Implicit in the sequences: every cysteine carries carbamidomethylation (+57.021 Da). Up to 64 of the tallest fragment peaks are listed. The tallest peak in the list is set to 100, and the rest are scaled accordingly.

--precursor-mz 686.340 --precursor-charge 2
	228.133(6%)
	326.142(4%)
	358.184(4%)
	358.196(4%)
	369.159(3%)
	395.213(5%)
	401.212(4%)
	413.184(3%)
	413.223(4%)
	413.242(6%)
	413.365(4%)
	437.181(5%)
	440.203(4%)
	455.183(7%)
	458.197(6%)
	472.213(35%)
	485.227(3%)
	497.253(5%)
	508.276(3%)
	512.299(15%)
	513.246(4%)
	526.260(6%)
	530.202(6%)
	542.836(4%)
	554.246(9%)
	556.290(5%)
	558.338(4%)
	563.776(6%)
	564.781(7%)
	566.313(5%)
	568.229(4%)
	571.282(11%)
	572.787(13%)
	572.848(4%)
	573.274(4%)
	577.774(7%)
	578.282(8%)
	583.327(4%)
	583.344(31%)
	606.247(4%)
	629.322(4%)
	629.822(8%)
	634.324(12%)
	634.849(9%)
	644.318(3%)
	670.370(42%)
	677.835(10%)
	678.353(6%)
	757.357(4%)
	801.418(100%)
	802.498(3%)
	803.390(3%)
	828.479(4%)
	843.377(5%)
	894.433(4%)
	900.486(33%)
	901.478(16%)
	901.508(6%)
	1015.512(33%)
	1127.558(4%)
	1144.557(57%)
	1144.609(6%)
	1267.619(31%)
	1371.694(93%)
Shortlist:
1. NIEDVMSAVHTR (confident)
Calculated monoisotopic mass: 1370.6612 Da; Explained intensity: 53%; Backbone bonds with an ion: 9 of 11; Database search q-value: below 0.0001; Precursor neutral mass: 1370.665 Da; Residues whose order the peaks leave open: H10-R12
Fragment annotation: 228.133 b2 | 395.213 y3-H2O | 401.212 y7^2 | 413.223 y3 | 455.183 b4-NH3 | 472.213 b4 | 512.299 y4 | 554.246 b5-NH3 | 563.776 y10-H2O^2 | 566.313 y5-NH3 | 571.282 b5 | 572.787 y10^2 | 583.327 y5 | 629.322 y11^2 | 670.370 y6 | 677.835 precursor-NH3^2 | 801.418 y7 | 843.377 b8-NH3 | 900.486 y8 | 1015.512 y9 | 1144.557 y10

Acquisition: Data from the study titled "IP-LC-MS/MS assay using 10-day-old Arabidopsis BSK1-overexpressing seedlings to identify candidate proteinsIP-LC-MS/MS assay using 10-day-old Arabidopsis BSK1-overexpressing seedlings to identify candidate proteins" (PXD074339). In terms of species, the sample is from Arabidopsis thaliana. The study seeks proteins that interact with the kinase BSK1 in Arabidopsis. Recorded for this sample: material: seedlings; time: 10 days; extract: anti-GFP immunoprecipitation. The proteins had been digested by trypsin. MS2 spectra: CID, acquired on timsTOF Pro.